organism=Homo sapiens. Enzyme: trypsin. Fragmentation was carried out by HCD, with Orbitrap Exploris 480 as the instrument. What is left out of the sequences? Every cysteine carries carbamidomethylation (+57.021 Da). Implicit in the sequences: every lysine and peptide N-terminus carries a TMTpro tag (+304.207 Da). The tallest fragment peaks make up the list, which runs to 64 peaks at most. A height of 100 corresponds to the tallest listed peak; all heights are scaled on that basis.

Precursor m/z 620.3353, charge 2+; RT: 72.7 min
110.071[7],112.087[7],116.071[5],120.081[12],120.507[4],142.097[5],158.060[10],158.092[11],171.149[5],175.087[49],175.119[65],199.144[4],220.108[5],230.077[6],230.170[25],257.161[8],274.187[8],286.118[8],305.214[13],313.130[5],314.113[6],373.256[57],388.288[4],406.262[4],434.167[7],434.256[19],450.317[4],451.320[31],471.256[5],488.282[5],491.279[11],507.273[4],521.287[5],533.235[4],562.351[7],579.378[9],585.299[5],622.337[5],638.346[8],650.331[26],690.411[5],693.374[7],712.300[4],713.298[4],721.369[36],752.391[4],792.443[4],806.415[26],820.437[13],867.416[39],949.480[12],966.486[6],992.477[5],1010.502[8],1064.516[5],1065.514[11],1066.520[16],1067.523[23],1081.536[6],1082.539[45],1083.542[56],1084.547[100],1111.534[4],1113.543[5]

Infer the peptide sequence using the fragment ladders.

The 2+ precursor ion, m/z 620.3353, has neutral mass 1238.656 Da.

y ladder, starting at 19.018 for water plus a proton, read from the C-terminus:
y1 175.119: +156.101 = R
y2 274.187: +99.068 = V
y3 373.256: +99.069 = V
y4 488.282: +115.026 = D
y(n) 806.415: +318.133 = a gap, not read here
Difference between MH+ and the last y ion: 433.25 = E with the terminal +304.21

The b ions, taken from the N-terminus, build up from a proton (1.007):
b1 434.256: +433.249 = E with the terminal +304.21
b2 491.279: +57.023 = G
b3 638.346: +147.067 = F
b4 752.391: +114.045 = N
b5 867.416: +115.025 = D
b6 966.486: +99.070 = V
Gap between the last b ion and the whole peptide (MH+, less water): 255.17 = tentatively R + V, order unknown

The peptide EGFNDVVR is the match, with a theoretical mass of 1238.658 Da.

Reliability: 0.99
Fragment matches: 175.119 -> y1, 373.256 -> y3, 867.416 -> b5, 806.415 -> y7, 434.256 -> b1, 305.214 -> whole tag, 120.081 -> imm(F), 491.279 -> b2, 158.092 -> y1-NH3, 274.187 -> y2, 257.161 -> y2-NH3, 638.346 -> b3, 434.167 -> GFND internal, 112.087 -> imm(R-NH3), 966.486 -> b6, 471.256 -> y4-NH3, 488.282 -> y4, 585.299 -> y5-NH3, 752.391 -> b4, 406.262 -> a1